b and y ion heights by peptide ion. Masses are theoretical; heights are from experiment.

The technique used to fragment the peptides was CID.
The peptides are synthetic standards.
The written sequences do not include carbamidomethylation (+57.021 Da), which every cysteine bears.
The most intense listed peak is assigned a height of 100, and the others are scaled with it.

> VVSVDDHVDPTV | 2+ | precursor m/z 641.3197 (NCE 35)
  199.144	6 = b2
  219.134	2 = y2
  286.176	3 = b3
  316.187	18 = y3
  334.174	1 = y6++
  385.245	2 = b4
  426.217	2 = b8++
  431.214	4 = y4
  449.201	2 = y8++
  500.271	4 = b5
  530.282	2 = y5
  542.251	11 = y10++
  582.780	100 = b11++
  591.786	17 = y11++
  615.298	5 = b6
  667.341	1 = y6
  782.368	4 = y7
  851.426	7 = b8
  897.395	10 = y8
  966.453	53 = b9
  996.463	2 = y9
  1063.505	3 = b10
  1083.495	33 = y10
  1164.553	2 = b11
  1182.564	1 = y11

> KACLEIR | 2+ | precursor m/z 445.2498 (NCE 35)
  175.119	8 = y1
  200.139	5 = b2
  237.131	1 = b4++
  288.203	29 = y2
  345.684	6 = y5++
  358.194	1 = b6++
  360.170	3 = b3
  417.246	18 = y3
  473.254	3 = b4
  530.330	20 = y4
  602.297	14 = b5
  690.360	64 = y5
  715.381	9 = b6
  761.397	100 = y6

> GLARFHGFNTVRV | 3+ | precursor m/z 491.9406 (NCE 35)
  171.113	5 = b2
  187.132	1 = y3++
  199.629	1 = b4++
  237.655	1 = y4++
  242.150	1 = b3
  273.163	1 = b5++
  274.187	6 = y2
  294.677	1 = y5++
  341.693	63 = b6++
  368.211	2 = y6++
  370.204	69 = b7++
  373.256	17 = y3
  396.722	5 = y7++
  398.251	8 = b4
  443.738	61 = b8++
  465.251	11 = y8++
  474.303	54 = y4
  500.759	18 = b9++
  538.785	3 = y9++
  545.319	7 = b5
  551.283	12 = b10++
  588.346	100 = y5
  600.817	3 = b11++
  616.836	14 = y10++
  652.355	59 = y11++
  678.868	6 = b12++
  682.378	37 = b6
  708.897	3 = y12++
  735.415	23 = y6
  739.400	11 = b7
  792.436	53 = y7
  886.468	2 = b8
  929.495	1 = y8
  1000.511	1 = b9
  1076.564	1 = y9
  1101.559	1 = b10
  1200.627	1 = b11

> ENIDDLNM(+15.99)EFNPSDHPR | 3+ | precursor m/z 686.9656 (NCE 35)
  205.119	1 = y3++
  244.093	3 = b2
  272.172	2 = y2
  306.148	1 = y5++
  354.675	8 = y6++
  357.177	1 = b3
  409.231	3 = y3
  411.696	5 = y7++
  472.204	2 = b4
  485.230	6 = y8++
  524.258	1 = y4
  549.752	6 = y9++
  587.231	2 = b5
  611.290	3 = y5
  623.269	14 = y10++
  680.291	23 = y11++
  700.315	1 = b6
  708.342	2 = y6
  736.833	31 = y12++
  794.346	36 = y13++
  814.358	1 = b7
  822.385	3 = y7
  851.860	100 = y14++
  894.362	1 = b15++
  908.402	17 = y15++
  942.889	2 = b16++
  969.454	1 = y8
  1090.436	1 = b9
  1098.496	2 = y9
  1245.532	1 = y10
  1351.547	1 = b11

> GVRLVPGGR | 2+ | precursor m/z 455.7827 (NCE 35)
  157.097	7 = b2
  175.119	13 = y1
  193.611	1 = y4++
  232.140	2 = y2
  243.145	1 = y5++
  263.179	1 = b5++
  289.162	4 = y3
  311.705	2 = b6++
  313.198	28 = b3
  340.216	1 = b7++
  377.738	10 = y7++
  386.215	100 = y4
  426.282	17 = b4
  427.272	9 = y8++
  485.283	36 = y5
  525.351	85 = b5
  598.367	74 = y6
  622.404	3 = b6
  679.425	9 = b7
  736.446	33 = b8
  754.468	18 = y7